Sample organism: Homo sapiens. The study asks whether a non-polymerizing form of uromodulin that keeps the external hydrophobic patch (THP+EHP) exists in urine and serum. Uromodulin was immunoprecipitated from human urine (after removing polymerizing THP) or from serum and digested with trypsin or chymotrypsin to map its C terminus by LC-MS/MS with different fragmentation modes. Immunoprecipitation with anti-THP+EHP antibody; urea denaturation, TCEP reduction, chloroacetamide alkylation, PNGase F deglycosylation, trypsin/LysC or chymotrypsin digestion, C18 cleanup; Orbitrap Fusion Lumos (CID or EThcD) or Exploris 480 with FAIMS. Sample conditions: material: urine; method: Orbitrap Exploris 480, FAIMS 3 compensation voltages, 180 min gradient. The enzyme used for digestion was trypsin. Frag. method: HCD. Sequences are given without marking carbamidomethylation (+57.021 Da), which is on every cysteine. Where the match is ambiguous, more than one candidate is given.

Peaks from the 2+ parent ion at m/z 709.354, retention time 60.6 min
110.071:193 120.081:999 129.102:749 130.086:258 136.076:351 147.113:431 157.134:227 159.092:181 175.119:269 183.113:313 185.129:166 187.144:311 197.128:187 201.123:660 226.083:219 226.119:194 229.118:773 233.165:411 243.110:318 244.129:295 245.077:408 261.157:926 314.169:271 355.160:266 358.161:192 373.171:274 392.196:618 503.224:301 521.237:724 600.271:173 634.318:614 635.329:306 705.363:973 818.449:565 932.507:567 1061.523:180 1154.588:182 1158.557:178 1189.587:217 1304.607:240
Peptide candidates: {"IDENQLALEMNK": "near certain, 99%"}
PTMs: none
Theoretical neutral mass: 1416.6919 Da
Matched intensity: 64%
Bonds covered: 10 of 11
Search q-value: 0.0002
Protein: Neprilysin (MME, P08473)
Measured neutral mass: 1416.693 Da
Specificity: one end was not made by the enzyme
Assigned peaks:
- y1-H2O, 129.10
- y1-NH3, 130.09
- y1, 147.11
- internal-LA-CO, 157.13
- internal-LA, 185.13
- a2, 201.12
- b2, 229.12
- internal-NQ, 243.11
- y2-NH3, 244.13
- internal-DE, 245.08
- y2, 261.16
- internal-ALE, 314.17
- b3, 358.16
- y3, 392.20
- y4-H2O, 503.22
- y4, 521.24
- b5, 600.27
- y5, 634.32
- y6, 705.36
- y7, 818.45
- y10, 1189.59
- y11, 1304.61